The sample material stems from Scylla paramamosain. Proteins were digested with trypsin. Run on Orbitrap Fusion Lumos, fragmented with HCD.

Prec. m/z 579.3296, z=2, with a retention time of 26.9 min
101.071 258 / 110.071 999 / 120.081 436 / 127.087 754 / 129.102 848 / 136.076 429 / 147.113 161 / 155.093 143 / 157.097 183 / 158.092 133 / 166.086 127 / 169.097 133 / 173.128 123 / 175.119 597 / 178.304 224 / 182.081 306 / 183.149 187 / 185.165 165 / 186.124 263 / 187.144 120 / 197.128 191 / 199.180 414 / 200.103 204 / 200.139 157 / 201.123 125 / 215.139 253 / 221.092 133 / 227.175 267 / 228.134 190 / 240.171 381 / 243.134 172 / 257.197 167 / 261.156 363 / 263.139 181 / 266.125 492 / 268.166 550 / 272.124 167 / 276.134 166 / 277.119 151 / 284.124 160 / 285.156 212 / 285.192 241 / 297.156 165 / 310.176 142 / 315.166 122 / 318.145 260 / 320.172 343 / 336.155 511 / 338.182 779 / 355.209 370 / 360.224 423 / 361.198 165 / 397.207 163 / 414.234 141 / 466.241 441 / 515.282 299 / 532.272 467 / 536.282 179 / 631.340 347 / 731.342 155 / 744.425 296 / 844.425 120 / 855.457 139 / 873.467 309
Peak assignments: 147.11 = y1, 261.16 = y3, 360.22 = y4, 532.27 = y6, 631.34 = y7, 744.43 = y8, 873.47 = y9, 285.19 = b2, 414.23 = b3, 129.10 = y1-H2O, 186.12 = y2-H2O, 855.46 = y9-H2O, 268.17 = b2-NH3, 397.21 = b3-NH3, 257.20 = a2, 272.12 = internal VGD
Sequence: LK[Carbamyl]ELVGDVGGK (prob. 85%); else another sequence or form (prob. 15%)
Monoisotopic mass: 1156.6452 Da; Error: -0.5 ppm; Share of listed intensity explained: 28%; Species: Scylla paramamosain; Residues the ladder does not order: L1-K2, G6-D7